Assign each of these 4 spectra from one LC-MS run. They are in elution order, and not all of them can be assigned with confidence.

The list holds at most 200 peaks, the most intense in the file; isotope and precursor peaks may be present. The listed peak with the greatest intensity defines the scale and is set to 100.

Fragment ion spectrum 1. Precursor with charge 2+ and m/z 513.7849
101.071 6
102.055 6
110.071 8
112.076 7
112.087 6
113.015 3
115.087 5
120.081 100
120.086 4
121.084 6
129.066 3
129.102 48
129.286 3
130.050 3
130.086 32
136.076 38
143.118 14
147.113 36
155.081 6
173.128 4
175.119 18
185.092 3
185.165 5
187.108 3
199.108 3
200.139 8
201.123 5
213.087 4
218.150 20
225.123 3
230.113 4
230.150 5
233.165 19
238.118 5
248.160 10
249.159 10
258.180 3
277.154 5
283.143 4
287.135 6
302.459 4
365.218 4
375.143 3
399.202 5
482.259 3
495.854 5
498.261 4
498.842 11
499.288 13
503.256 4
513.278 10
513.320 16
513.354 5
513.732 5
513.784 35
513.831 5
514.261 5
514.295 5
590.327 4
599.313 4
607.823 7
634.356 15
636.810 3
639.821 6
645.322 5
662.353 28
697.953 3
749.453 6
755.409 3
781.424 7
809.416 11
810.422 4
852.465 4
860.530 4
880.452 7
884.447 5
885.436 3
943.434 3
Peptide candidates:
1. K[Methyl]ELNYFAK, 90%
Molecular formula: C49H75N11O13
Monoisotopic mass: 1025.5546 Da
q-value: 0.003
Protein match: Phosphoglycerate kinase 1 (PGK1, P00558)
Organism: Homo sapiens
Fragment assignments:
F immonium 120.08
y1-H2O 129.10
Y immonium 136.08
y1 147.11
precursor++ 513.78
y1-NH3 130.09
b5 662.35
y2 218.15
a5 634.36
b4 499.29
b6 809.42
y2-H2O 200.14
b7 880.45
a6 781.42
F immonium isotope 121.08
E immonium 102.06
y2-NH3 201.12
y7 884.45
b5-NH3 645.32
y3 365.22
a7 852.47
b6 isotope 810.42
b4-NH3 482.26
y6 755.41

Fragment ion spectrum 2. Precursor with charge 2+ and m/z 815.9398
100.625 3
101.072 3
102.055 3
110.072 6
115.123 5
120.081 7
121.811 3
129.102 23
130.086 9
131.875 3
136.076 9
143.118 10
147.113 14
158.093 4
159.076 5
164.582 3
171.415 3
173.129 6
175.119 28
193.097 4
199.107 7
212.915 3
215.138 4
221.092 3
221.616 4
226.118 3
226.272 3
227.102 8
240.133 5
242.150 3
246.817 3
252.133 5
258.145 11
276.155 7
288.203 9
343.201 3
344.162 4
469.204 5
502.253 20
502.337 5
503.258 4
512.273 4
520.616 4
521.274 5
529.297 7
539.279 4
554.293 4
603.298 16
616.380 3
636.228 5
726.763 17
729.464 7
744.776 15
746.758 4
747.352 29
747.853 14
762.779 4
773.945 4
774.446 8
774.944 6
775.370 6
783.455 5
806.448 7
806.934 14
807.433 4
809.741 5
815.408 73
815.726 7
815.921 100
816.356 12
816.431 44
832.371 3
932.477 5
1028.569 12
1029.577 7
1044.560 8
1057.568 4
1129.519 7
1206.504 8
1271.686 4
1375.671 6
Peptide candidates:
1. K[Methyl]IFVGGLSPDTPEEK, 90%
Molecular formula: C74H119N17O24
Monoisotopic mass: 1629.8614 Da
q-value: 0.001
Protein match: Heterogeneous nuclear ribonucleoprotein D0 (HNRNPD, Q14103)
Organism: Homo sapiens
Fragment assignments:
y1-H2O 129.10
y4 502.25
y5 603.30
precursor-H2O++ 806.93
y1 147.11
b10 1028.57
y2-H2O 258.15
y1-NH3 130.09
y2 276.16
b7 729.46
F immonium 120.08
b10 isotope 1029.58
y13 1375.67
b4 502.34
a1 115.12
precursor-H2O++ isotope 807.43
y4 isotope 503.26
b6 616.38
E immonium 102.06

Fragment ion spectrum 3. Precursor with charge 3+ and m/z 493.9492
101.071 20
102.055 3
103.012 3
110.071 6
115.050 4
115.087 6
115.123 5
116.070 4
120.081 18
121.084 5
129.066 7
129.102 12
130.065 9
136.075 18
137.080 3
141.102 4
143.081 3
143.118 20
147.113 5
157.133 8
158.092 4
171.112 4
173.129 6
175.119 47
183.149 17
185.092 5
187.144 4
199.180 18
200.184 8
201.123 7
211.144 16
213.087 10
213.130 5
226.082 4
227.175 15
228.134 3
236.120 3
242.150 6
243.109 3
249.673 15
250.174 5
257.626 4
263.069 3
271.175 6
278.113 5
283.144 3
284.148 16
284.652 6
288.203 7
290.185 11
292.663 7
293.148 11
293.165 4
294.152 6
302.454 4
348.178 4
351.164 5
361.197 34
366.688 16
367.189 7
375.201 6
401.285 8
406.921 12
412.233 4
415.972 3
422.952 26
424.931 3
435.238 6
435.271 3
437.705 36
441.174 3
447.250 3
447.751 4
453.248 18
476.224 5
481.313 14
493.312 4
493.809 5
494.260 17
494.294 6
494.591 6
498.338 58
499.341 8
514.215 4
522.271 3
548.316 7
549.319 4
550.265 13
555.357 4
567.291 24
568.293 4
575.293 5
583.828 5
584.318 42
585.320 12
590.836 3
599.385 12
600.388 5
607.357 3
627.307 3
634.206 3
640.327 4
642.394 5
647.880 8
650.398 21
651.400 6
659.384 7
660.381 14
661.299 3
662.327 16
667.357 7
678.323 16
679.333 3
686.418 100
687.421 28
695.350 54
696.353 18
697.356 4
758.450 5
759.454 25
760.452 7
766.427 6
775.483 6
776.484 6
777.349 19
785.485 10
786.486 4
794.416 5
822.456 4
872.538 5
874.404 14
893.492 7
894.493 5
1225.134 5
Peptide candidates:
1. K[Methyl]FYNQVSTPLLR, 90%
Molecular formula: C69H110N18O18
Monoisotopic mass: 1478.8245 Da
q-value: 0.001
Protein match: Inter-alpha-trypsin inhibitor heavy chain H2 (ITIH2, P19823)
Organism: Homo sapiens
Fragment assignments:
y6 686.42
y4 498.34
b5 695.35
y1 175.12
y6 isotope 687.42
b4 567.29
Q immonium 101.07
int(LL-CO) 199.18
b5 isotope 696.35
b3 453.25
Y immonium 136.08
F immonium 120.08
int(PL-CO) 183.15
int(PL) 211.14
b4++ 284.15
b5-NH3 678.32
y4++ 249.67
int(LL) 227.18
y4-NH3 481.31
b4-NH3 550.27
y5 599.39
b2 290.19
y7 785.49
y4 isotope 499.34
y3 401.29
a5 667.36
y2 288.20
a6 766.43
b4++ isotope 284.65
y2-NH3 271.18
b3-H2O 435.24
a1 115.12
b6 794.42
F immonium isotope 121.08
int(YN) 278.11
y5 isotope 600.39
y4++ isotope 250.17
y1-NH3 158.09
b5++ 348.18
y7 isotope 786.49
b5 2nd isotope 697.36
b4 isotope 568.29
int(QV) 228.13
b5-NH3 isotope 679.33
Y immonium isotope 137.08
int(NQ) 243.11

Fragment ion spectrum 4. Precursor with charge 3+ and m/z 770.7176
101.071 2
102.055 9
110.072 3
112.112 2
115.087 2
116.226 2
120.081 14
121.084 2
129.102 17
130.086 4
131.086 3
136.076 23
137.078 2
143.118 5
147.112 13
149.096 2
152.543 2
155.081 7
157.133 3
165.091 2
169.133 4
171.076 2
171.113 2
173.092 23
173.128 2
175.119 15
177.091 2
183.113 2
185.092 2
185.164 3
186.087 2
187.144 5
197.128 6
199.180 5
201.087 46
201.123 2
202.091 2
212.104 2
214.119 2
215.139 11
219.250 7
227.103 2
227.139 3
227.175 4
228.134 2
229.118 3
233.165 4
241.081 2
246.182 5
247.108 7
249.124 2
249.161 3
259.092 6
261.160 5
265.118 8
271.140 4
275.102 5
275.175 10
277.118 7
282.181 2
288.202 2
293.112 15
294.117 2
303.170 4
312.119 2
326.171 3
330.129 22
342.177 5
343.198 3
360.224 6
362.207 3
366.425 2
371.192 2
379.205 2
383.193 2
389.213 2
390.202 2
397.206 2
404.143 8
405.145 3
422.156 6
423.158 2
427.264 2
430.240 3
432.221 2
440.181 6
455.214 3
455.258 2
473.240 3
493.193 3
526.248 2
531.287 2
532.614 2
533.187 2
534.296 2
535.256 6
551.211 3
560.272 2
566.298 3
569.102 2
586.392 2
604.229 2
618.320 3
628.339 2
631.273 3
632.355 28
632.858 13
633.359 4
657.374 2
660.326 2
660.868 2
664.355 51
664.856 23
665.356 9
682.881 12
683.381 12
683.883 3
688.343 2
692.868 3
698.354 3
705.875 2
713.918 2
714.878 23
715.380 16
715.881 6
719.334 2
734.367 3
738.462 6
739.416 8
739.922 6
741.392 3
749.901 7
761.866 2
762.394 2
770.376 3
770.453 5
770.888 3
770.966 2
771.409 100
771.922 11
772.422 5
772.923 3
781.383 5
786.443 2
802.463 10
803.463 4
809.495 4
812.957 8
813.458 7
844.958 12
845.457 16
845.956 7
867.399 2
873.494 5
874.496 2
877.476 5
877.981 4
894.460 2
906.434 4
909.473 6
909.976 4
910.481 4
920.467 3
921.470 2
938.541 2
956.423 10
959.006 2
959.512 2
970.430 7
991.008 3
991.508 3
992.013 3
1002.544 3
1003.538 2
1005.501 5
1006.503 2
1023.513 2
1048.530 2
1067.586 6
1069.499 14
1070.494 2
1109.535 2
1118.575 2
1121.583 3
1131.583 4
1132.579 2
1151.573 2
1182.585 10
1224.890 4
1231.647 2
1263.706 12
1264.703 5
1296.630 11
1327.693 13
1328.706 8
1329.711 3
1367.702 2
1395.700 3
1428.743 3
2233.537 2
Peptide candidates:
1. AEEYEFLTPVEEAPK[Methyl]GM[Oxidation]LAR, 70%
2. AEEYEFLTPVEEAP[Oxidation]K[Methyl]GMLAR, 10%
Protein match: Rho GDP-dissociation inhibitor 1 (ARHGDIA, P52565)
Organism: Homo sapiens
Fragment assignments, taking the likeliest candidate:
y12++ 664.36
b2 201.09
y12-CH4SO++ 632.36
y12++ isotope 664.86
Y immonium 136.08
a2 173.09
y13++ 714.88
b3 330.13
y15++ isotope 845.46
y13++ isotope 715.38
y1 175.12
F immonium 120.08
y12-CH4SO++ isotope 632.86
y12 1327.69
y15++ 844.96
y13-CH4SO++ 682.88
y13-CH4SO++ isotope 683.38
y12-CH4SO 1263.71
y7 802.46
y12++ 2nd isotope 665.36
E immonium 102.06
y12 isotope 1328.71
int(EEY-H2O) 404.14
y15-CH4SO++ 812.96
y15++ 2nd isotope 845.96
y15-CH4SO++ isotope 813.46
y16++ 909.47
int(EEY) 422.16
y10-CH4SO 1067.59
int(YEF) 440.18
y7-CH4SO 738.46
y13++ 2nd isotope 715.88
y12-CH4SO isotope 1264.70
y8 873.49
y16-CH4SO++ 877.48
y12-CH4SO++ 2nd isotope 633.36
y10 1131.58
y16++ isotope 909.98
y8-CH4SO 809.50
y16++ 2nd isotope 910.48
y16-CH4SO++ isotope 877.98
y7 isotope 803.46
y9 1002.54
b4 493.19
y13 1428.74
int(PVE) 326.17
y12 2nd isotope 1329.71
int(EEY-H2O) isotope 405.15
int(FLT) 362.21
y13-CH4SO++ 2nd isotope 683.88
y17++ 2nd isotope 992.01
y17++ isotope 991.51
y17++ 991.01
y10++ 566.30
int(PVEE) 455.21
y10 isotope 1132.58
y17-CH4SO++ 959.01
b2 isotope 202.09
y9-CH4SO 938.54
F immonium isotope 121.08
b3-H2O 312.12
y13-H2O++ 705.88
int(PVEEA) 526.25
y10-CH4SO++ 534.30
y8 isotope 874.50
Y immonium isotope 137.08
int(EFL) 390.20
y17-CH4SO++ isotope 959.51
int(EEY) isotope 423.16
b5-H2O 604.23

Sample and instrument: Taxonomy: Homo sapiens. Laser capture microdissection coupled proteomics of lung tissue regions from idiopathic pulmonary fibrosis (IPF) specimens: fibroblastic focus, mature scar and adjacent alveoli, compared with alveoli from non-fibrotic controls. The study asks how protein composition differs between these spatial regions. Laser capture microdissected tissue, trypsin digestion, peptides eluted in 30% acetonitrile and desalted; UltiMate 3000 RSLC coupled to Q Exactive HF, label-free. Conditions of this sample: material: lung tissue, laser capture microdissected; clinical group: non-fibrotic control. Proteins were digested with trypsin. Note that the data were acquired on Q Exactive HF with HCD fragmentation.